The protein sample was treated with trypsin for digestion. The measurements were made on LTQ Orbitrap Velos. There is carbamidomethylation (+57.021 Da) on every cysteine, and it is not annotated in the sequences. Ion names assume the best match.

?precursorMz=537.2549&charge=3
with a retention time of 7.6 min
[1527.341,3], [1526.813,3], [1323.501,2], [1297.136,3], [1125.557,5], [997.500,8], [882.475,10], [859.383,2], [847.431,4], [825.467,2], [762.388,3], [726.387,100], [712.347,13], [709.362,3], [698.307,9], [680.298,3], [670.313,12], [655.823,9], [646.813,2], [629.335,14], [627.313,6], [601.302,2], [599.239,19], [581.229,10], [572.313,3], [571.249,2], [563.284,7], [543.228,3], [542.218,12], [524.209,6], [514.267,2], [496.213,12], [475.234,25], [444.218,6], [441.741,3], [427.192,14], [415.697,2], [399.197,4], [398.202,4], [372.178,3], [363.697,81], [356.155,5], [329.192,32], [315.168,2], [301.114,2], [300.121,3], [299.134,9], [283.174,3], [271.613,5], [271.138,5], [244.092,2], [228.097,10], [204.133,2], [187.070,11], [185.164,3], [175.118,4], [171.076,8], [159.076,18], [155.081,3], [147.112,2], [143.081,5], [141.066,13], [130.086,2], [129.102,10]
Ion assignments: 175.12 -> y1 +R; 329.19 -> y3 +GP; 444.22 -> y4 +D; 572.31 -> y5 +K; 629.34 -> y6 +G; 315.17 -> y6++; 726.39 -> y7 +P; 363.70 -> y7++; 882.48 -> y9 +GV; 441.74 -> y9++; 997.50 -> y10 +D; 1125.56 -> y12 +GA; 563.28 -> y12++; 627.31 -> y14++ +GA; 655.82 -> y15++ +G; 712.35 -> y16++ +P(ox); 475.23 -> y16+++; 187.07 -> b2 +GE; 300.12 -> b3 +P(ox); 542.22 -> b7; 427.19 -> y4-NH3; 709.36 -> y7-NH3; 646.81 -> y15-H2O++; 524.21 -> b7-H2O; 159.08 -> a2; 143.08 -> P(ox)G-CO internal; 155.08 -> PG internal; 171.08 -> P(ox)G internal; 228.10 -> P(ox)GG internal; 244.09 -> GAD internal; 283.17 -> PGK internal; 299.13 -> P(ox)GGA internal; 301.11 -> GADG internal; 356.16 -> P(ox)GGAG internal; 398.20 -> PGKD internal
Sequences that fit: {"GEP(ox)GGAGADGVPGKDGPR": "highly likely"}
Mods: oxidation on P3
Calculated mass: 1608.7492 Da
Mass error: -3.9 ppm
Share of listed intensity explained: 76%
Observed mass: 1608.743 Da
Residues the ladder does not order: G1-E2, G5-A6, G10-V11, G16-P17